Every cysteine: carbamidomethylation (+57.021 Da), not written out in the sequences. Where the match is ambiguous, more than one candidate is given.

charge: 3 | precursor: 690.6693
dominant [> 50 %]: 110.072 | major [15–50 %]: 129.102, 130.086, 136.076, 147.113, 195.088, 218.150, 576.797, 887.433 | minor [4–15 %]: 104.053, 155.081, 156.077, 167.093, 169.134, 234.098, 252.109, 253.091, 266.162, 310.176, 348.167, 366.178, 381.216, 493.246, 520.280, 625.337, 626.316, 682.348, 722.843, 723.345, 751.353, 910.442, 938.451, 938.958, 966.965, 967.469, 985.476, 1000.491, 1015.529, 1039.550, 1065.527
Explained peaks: {"110.072": "immonium H", "195.088": "b(2)", "129.102": "y(1)-H2O", "147.113": "y(1)", "136.076": "immonium Y", "130.086": "y(1)-NH3", "967.469": "y(19) 2+ 13C", "234.098": "b(3)-H2O", "310.176": "y(2)", "938.958": "y(18) 2+ 13C", "252.109": "b(3)", "966.965": "y(19) 2+", "626.316": "y(6)", "167.093": "a(2)", "910.442": "b(9)-NH3", "938.451": "y(18) 2+", "723.345": "b(14) 2+ 13C", "104.053": "immonium M", "155.081": "int(GP)", "722.843": "b(14) 2+", "751.353": "b(15) 2+"}
Peptide: HGGPPPMRPSAPFDGASTYK
Certainty: probable
Mods: none
Elemental formula: C92H136N26O27S
Precursor error: +3.5 ppm
Matched intensity: 68%
Cleavages seen: 7 of 19
Protein match: Uncharacterized protein (CHLRE_14g613550v5, A0A2K3CXE3)
Species: Chlamydomonas reinhardtii
Order taken from the database: P4-D14, A16-T18
Probable second peptide in the scan: LDHKFDLMYAK [z=2] - y(2) 218.150, b(3) 366.178, y(3) 381.216, y(5) 625.337, y(7) 887.433, b(8) 1000.491, y(8) 1015.529

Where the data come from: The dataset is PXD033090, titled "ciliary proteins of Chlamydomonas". The biological source of the sample is Chlamydomonas reinhardtii. Conditions of this sample: strain: 21gr (CC-1690, mt+); genotype: wild type; material: cilia. Enzymatic digestion was performed using trypsin. The instrument was Q Exactive HF, and the fragmentation method was HCD.